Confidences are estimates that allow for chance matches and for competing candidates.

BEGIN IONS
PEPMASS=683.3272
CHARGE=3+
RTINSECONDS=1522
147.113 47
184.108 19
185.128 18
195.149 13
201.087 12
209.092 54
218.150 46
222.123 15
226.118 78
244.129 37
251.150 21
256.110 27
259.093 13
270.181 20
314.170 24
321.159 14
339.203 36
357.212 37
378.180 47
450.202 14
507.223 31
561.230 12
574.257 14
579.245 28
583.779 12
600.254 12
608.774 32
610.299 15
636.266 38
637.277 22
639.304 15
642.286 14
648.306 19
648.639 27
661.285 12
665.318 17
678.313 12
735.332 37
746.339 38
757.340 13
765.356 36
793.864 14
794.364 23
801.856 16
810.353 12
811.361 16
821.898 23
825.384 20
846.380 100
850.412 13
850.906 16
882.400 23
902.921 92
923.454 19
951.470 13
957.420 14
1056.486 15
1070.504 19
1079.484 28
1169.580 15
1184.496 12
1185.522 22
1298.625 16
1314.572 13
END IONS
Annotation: 147.113 (y1), 218.150 (y2), 378.180 (y3), 507.223 (y4), 636.266 (y5), 735.332 (y6), 882.400 (y7), 1184.496 (y10), 746.339 (y12(2+)), 846.380 (y14(2+)), 902.921 (y15(2+)), 244.129 (b2), 357.212 (b3), 583.779 (b10(2+)), 801.856 (y13-18(2+)), 226.118 (b2-18), 339.203 (b3-18), 185.128 (internal-LA), 201.087 (internal-AE), 259.093 (internal-EE), 314.170 (internal-LAE)
Sequence: DKLAELH[Carbamidomethyl]GNMFVEEC[Carbamidomethyl]AK, 0.35; or DKLAE[Carbamidomethyl]LHGNMFVEEC[Carbamidomethyl]AK, 0.35
Same sequence; the site is what is uncertain.

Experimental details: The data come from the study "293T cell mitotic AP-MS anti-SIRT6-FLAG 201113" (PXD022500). Source organism: Homo sapiens. Sample conditions: strain: HEK293T; material: cells; treatment: paclitaxel (mitotic arrest); time: mitosis; medium: DMEM with 10% fetal bovine serum; extract: anti-FLAG immunoprecipitation, in-gel digest. Proteolysis: trypsin. Tandem mass spectra were obtained on Q Exactive HF by means of HCD fragmentation.